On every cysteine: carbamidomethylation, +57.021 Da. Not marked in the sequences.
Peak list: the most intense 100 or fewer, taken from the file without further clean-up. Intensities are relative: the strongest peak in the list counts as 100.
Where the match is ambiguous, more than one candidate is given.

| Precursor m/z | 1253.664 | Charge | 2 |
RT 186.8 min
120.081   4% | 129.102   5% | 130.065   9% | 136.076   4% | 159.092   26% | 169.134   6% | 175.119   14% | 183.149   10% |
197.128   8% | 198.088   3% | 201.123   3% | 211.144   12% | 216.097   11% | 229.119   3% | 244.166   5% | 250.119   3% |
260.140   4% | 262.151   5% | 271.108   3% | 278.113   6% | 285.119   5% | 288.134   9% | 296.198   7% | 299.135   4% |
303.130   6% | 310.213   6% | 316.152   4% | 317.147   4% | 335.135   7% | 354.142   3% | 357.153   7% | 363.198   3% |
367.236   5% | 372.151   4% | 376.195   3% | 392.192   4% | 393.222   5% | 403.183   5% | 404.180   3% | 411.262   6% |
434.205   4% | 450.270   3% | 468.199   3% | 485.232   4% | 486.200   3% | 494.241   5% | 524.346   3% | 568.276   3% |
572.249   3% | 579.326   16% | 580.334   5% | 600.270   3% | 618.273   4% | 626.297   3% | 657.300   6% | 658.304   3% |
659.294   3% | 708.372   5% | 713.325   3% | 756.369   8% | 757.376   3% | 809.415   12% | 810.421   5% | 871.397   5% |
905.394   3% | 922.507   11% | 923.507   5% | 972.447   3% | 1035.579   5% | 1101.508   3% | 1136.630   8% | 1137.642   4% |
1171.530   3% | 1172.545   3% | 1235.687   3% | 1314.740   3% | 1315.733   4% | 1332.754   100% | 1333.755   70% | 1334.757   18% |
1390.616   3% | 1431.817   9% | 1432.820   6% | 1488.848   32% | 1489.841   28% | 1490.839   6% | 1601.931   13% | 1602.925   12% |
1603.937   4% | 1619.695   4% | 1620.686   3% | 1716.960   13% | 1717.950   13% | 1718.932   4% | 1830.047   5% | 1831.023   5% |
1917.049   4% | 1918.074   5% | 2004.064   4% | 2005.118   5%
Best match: WTSQSSLDLGVPVTLITESVFAR (prob. 99%)
Modified residues: none | Calculated monoisotopic mass: 2505.3115 Da | Share of listed intensity explained: 76% | Cleavages seen: 18 of 22 | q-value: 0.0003 | Source protein: 6-phosphogluconate dehydrogenase, decarboxylating (gnd, B4ESZ4)
Interpreted peaks: 175.12 y1; 393.22 y3; 579.33 y5; 708.37 y6; 809.42 y7; 922.51 y8; 1035.58 y9; 1136.63 y10; 1235.69 y11; 1332.75 y12; 1431.82 y13; 1488.85 y14; 1601.93 y15; 1716.96 y16; 1830.05 y17; 1917.05 y18; 2004.06 y19; 288.13 b2; 905.39 b8; 376.20 y3-NH3; 1314.74 y12-H2O; 1315.73 y12-NH3; 357.15 b3-H2O; 486.20 b4-NH3; 572.25 b5-H2O; 260.14 a2; 169.13 int VP-CO; 197.13 int VP; 198.09 int SQ-H2O; 201.12 int SL; 216.10 int SQ; 229.12 int LD; 285.12 int SQS-H2O; 296.20 int VPV; 299.14 int TSQ-H2O; 303.13 int SQS; 316.15 int SLD; 317.15 int TSQ; 367.24 int LGVP; 403.18 int SSLD; 404.18 int TSQS; 411.26 int PVTL; 524.35 int PVTLI; 120.08 immonium F; 159.09 immonium W; 580.33 y5 M+1; 810.42 y7 M+1; 923.51 y8 M+1; 1137.64 y10 M+1; 1333.76 y12 M+1; 1334.76 y12 M+2; 1432.82 y13 M+1; 1489.84 y14 M+1; 1490.84 y14 M+2; 1602.93 y15 M+1; 1603.94 y15 M+2; 1717.95 y16 M+1

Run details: Species in the dataset: Candida albicans and Proteus mirabilis HI4320. Conditions of this sample: strain: HI4320; medium: KBM cell culture medium; treatment: none (unconditioned medium); time: 5 h. Digest: trypsin. Acquisition was done on Q Exactive HF.